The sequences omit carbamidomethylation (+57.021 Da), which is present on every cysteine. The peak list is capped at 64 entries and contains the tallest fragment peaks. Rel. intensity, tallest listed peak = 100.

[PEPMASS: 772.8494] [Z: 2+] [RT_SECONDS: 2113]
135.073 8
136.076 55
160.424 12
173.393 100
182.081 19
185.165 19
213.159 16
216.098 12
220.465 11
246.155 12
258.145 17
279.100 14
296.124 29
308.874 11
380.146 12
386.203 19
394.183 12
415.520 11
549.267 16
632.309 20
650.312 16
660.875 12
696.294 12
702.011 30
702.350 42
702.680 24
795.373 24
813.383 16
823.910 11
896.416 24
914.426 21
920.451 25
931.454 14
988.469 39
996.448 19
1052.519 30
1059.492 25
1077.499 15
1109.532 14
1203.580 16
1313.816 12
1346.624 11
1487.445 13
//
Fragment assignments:
182.081	y1
296.124	y2
996.448	y8
258.145	b3
386.203	b4
549.267	b5
650.312	b6
813.383	b7
914.426	b8
1077.499	b9
279.100	y2-NH3
380.146	y3-NH3
632.309	b6-H2O
795.373	b7-H2O
896.416	b8-H2O
1059.492	b9-H2O
216.098	int. TN
136.076	immonium Y
Top candidate: SGLQYTYTYATNY
Confidence: confident
Chemical formula: C71H97N15O24 | Theoretical neutral mass: 1543.6831 Da | Precursor mass error: +0.7 ppm | Intensity explained: 42% | Bond coverage: 9 of 12 | Species: Ferrimicrobium acidiphilum | Observed mass: 1543.684 Da | Cleavage: one end was not made by the enzyme

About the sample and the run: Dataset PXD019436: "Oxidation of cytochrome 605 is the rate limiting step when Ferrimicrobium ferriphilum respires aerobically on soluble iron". The sample under study is from Ferrimicrobium acidiphilum DSM 19497. Conditions of this sample: run type: fraction series; strain: DSM 19497; material: cells; fraction: basic reverse phase fraction 09. Protein digestion was performed with trypsin. Setup: Orbitrap Fusion, HCD.